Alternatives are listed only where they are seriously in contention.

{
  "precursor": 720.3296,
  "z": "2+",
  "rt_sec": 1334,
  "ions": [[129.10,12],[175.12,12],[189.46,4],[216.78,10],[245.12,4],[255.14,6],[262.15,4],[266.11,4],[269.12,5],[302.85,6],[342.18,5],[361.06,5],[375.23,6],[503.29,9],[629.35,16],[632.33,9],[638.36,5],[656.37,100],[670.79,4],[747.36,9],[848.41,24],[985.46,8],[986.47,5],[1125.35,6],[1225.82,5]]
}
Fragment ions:
mz,ion
175.12,y1
245.12,y2-NH3
262.15,y2
266.11,b3-H2O
269.12,PGN internal
375.23,y3
503.29,y4
632.33,y5
747.36,y6
848.41,y7
Best match: EGPGNHTDEQLSR
Certainty: 99%
PTMs: none
Precursor error: +0.7 ppm
Intensity explained: 31%
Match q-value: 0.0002

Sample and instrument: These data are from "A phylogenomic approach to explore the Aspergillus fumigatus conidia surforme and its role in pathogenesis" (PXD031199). The protease used was trypsin. Recorded on Q Exactive HF.